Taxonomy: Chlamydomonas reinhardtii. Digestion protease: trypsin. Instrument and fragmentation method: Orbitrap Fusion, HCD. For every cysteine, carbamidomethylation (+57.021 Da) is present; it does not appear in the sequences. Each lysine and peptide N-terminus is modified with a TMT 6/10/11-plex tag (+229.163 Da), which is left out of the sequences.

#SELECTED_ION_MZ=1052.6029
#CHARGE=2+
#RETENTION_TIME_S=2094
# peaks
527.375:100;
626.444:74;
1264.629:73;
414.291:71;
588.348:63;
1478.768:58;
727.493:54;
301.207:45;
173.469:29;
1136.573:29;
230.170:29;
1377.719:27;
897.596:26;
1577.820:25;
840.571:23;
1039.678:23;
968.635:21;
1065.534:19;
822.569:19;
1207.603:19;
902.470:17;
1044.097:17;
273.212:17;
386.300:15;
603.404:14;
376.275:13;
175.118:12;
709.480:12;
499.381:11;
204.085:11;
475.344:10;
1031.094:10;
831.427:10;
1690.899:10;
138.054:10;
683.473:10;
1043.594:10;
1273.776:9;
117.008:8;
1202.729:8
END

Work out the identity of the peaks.
175.12 [y1 +R], 588.35 [y5], 831.43 [y8 +AGD], 902.47 [y9 +A], 1065.53 [y10 +Y], 1136.57 [y11 +A], 1207.60 [y12 +A], 1264.63 [y13 +G], 1377.72 [y14 +L], 1478.77 [y15 +T], 1577.82 [y16 +V], 1690.90 [y17 +L], 301.21 [b1 +A], 414.29 [b2 +L], 527.38 [b3 +L], 626.44 [b4 +V], 727.49 [b5 +T], 840.57 [b6 +L], 897.60 [b7 +G], 968.64 [b8 +A], 1039.68 [b9 +A], 1202.73 [b10 +Y], 1273.78 [b11 +A], 709.48 [b5-H2O], 822.57 [b6-H2O], 273.21 [a1], 386.30 [a2], 499.38 [a3], 1043.59 [p-H2O^2], 1044.10 [p-NH3^2], 230.17 [tag ion]

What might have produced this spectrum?
ALLVTLGAAYAAGDTVNVR
Estimated confidence: near certain

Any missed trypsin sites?
None were missed.

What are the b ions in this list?
b1, b2, b3, b4, b5, b6, b7, b8, b9, b10 and b11.

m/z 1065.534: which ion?
The signal at m/z 1065.534 is annotated y10: the last 10 residues (YAAGDTVNVR), charge 1+.